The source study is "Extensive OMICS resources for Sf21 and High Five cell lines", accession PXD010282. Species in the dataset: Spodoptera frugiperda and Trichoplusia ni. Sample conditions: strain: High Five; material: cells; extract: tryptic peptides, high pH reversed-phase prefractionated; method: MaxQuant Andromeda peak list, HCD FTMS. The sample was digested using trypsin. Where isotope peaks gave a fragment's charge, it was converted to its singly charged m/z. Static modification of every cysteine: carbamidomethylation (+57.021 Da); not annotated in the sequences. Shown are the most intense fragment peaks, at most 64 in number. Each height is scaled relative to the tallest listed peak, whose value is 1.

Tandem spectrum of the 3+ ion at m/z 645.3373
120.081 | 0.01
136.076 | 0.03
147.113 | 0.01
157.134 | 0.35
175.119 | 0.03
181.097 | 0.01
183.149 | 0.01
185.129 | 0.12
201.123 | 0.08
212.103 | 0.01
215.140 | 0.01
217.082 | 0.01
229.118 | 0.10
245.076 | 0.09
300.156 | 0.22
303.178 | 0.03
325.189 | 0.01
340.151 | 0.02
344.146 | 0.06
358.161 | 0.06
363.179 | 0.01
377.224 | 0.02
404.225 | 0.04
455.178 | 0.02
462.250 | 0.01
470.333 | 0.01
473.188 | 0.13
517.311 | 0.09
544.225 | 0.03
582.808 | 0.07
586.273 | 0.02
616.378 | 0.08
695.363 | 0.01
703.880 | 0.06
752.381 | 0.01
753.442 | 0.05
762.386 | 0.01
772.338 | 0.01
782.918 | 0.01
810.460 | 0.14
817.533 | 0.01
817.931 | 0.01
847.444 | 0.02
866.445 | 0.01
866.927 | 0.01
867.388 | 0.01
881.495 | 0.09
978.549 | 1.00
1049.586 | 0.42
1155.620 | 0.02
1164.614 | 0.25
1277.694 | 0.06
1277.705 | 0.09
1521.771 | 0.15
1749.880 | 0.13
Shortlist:
* AIDLDELDAPAGHVLTGAR [firm, 99%]
Mods: none
Formula: C83H136N24O29
Monoisotopic mass: 1932.9905 Da
Mass error: -0.2 ppm
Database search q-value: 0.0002
Stretches of unproven order: A1-I2, G17-A18
Fragment ions: {"157.134": "a2", "175.119": "y1", "185.129": "b2", "201.123": "ID-CO internal", "215.140": "LT internal", "217.082": "DE-CO internal", "229.118": "ID internal", "245.076": "DE internal", "300.156": "b3", "303.178": "y3", "340.151": "LDE-H2O internal", "344.146": "DLD internal", "358.161": "LDE internal", "363.179": "PAGH internal", "377.224": "y7^2", "404.225": "y4", "462.250": "PAGHV internal", "473.188": "DLDE internal", "517.311": "y5", "582.808": "y12^2", "616.378": "y6", "695.363": "y14-NH3^2", "703.880": "y14^2", "752.381": "b7-H2O", "753.442": "y7", "810.460": "y8", "817.931": "y16^2", "866.445": "y17-H2O^2", "866.927": "y17-NH3^2", "881.495": "y9", "978.549": "y10", "1049.586": "y11", "1164.614": "y12", "1277.694": "y13", "1521.771": "y15", "1749.880": "y17"}